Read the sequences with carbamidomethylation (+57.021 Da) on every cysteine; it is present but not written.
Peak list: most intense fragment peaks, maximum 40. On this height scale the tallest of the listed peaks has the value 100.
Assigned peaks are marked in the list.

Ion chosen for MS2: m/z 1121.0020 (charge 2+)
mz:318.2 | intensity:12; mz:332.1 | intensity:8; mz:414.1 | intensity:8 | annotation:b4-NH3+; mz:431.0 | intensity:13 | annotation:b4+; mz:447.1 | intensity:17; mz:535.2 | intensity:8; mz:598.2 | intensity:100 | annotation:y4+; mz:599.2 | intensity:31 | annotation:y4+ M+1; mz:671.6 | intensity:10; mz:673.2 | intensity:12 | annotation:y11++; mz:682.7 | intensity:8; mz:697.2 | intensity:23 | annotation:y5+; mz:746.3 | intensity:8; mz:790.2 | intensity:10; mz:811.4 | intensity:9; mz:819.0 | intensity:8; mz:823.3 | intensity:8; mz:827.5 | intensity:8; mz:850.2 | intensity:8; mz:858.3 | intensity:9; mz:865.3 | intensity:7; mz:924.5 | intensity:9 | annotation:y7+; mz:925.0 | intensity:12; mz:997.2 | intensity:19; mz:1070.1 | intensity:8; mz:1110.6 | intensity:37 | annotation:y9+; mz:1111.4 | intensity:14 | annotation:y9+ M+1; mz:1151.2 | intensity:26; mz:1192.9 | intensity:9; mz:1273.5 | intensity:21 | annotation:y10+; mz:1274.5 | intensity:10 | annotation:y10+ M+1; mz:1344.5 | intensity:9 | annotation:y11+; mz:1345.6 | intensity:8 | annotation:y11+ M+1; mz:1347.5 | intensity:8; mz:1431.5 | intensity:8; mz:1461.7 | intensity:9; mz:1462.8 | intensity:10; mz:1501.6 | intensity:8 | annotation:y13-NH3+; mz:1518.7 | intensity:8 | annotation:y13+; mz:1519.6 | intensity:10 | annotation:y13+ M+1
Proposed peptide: IDSDEYSSAYGENIVPYYR - confident
Chemical formula: C100H141N23O36
Mass error: -0.7 ppm
Intensity explained: 56%
Protein: Phycobilisome linker polypeptide (Tery_4104, Q10XB2)
Organism: Trichodesmium erythraeum
Measured neutral mass: 2239.989 Da
Cleavage: one end was not made by the enzyme
Order taken from the database: I1-D4, E5-Y6, G11-E12, N13-I14, P16-R19

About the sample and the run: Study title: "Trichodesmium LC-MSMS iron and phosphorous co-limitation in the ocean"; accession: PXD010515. Source species: Trichodesmium erythraeum IMS101. Conditions of this sample: strain: IMS101. The peptides result from digestion with trypsin. Instrument for these spectra: Orbitrap Fusion. Fragment m/z values are accurate only to about 0.5.